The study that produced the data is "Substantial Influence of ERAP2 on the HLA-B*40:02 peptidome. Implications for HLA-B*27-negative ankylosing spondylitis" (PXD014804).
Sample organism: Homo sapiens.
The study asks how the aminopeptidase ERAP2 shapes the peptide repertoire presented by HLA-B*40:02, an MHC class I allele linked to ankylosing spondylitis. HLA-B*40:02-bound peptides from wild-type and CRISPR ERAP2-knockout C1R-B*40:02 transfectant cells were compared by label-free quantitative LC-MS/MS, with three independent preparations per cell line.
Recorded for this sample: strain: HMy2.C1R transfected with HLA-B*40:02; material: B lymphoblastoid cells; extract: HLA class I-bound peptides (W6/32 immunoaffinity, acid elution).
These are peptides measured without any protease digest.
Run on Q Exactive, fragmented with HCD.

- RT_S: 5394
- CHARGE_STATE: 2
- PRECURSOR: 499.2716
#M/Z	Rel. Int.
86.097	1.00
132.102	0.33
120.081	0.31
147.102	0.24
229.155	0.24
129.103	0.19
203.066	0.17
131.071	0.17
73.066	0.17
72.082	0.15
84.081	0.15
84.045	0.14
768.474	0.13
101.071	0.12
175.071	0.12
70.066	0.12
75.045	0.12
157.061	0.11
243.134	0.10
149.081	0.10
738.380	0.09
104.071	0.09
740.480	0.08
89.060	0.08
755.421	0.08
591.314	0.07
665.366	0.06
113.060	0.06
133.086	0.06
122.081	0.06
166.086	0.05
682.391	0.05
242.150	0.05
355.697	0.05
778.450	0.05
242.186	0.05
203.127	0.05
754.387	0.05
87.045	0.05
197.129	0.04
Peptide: SDIKFFQL
ID confidence: confident
Mods: none
Theoretical neutral mass: 996.5280 Da
Precursor error: +0.6 ppm
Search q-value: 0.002
Protein's organism: Homo sapiens
Order not fixed by the main ion series: S1-D2, K4-F5
Peak identities:
- immonium Q-17, 84.045
- immonium K-17, 84.081
- immonium L/I, 86.097
- immonium Q, 101.071
- immonium F, 120.081
- y1, 132.102
- a2, 175.071
- b2, 203.066
- y2-18, 242.150
- internal IK, 242.186
- y2-17, 243.134
- b5, 591.314
- y5-17, 665.366
- y5, 682.391
- b6, 738.380
- y6-17, 778.450